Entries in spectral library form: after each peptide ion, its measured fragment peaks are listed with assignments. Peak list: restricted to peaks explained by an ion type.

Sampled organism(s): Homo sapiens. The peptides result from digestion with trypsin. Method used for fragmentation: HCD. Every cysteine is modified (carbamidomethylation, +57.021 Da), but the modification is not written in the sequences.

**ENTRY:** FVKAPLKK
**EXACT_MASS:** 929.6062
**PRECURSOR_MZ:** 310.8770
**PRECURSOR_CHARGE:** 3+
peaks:
	120.082:100 imm. F
	129.103:88 y1-H2O
	219.150:32 a2
	556.384:29 y5
	485.347:25 y4
	275.209:15 y2
	339.241:13 int(PLK)
	147.113:12 y1
	130.087:11 y1-NH3
	446.278:10 b4
	342.743:10 y6++
	410.278:9 int(KAPL)
	257.198:9 y2-H2O
	242.187:8 int(LK)
	211.145:8 int(PL)
	183.150:8 int(PL-CO)
	392.278:7 y7++
	334.230:7 y6-NH3++
	228.171:6 int(VK)
	388.294:6 y3
	282.182:6 int(APL)
	684.479:4 y6
	243.175:4 y4++
	247.145:4 b2
	299.210:4 int(VKA)
	169.098:3 int(AP)
	467.336:3 y4-H2O
	200.140:3 int(KA)
	375.244:2 b3
	141.103:2 int(AP-CO)
	272.170:1 b5++
$$$$
Estimated confidence: 99%

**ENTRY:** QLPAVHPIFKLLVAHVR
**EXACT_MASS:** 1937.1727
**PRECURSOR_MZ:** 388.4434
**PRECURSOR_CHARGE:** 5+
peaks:
	482.286:100 y4
	581.355:66 y5
	110.072:52 imm. H
	694.440:39 y6
	411.248:38 y3
	183.150:36 int(LP-CO)
	224.141:31 b2-H2O
	807.525:28 y7
	274.189:26 y2
	175.120:25 y1
	405.227:25 int(PAVH)
	308.173:19 int(AVH)
	392.232:18 b4-H2O
	206.128:18 y3++
	199.182:18 int(LL-CO)
	491.301:17 b5-H2O
	211.145:17 int(LP)
	276.172:17 int(FK)
	185.166:16 int(LV-CO)
	237.136:14 int(VH)
	169.098:13 int(PA)
	214.156:12 a2
	291.180:11 y5++
	241.647:11 y4++
	120.082:9 imm. F
	227.177:9 int(LL)
	209.141:9 int(VH-CO)
	347.724:8 y6++
	235.120:8 int(HP)
	209.105:8 int(AH)
	141.103:8 int(PA-CO)
	314.684:7 b6-H2O++
	268.167:7 int(PAV)
	358.215:7 int(PIF)
	628.359:7 b6-H2O
	541.849:6 y9++
	646.919:6 y11++
	486.311:6 b13+++
	213.161:6 int(LV)
	599.395:6 int(PIFKL)
	468.315:5 y8++
	431.614:5 y11+++
$$$$
Estimated confidence: 99%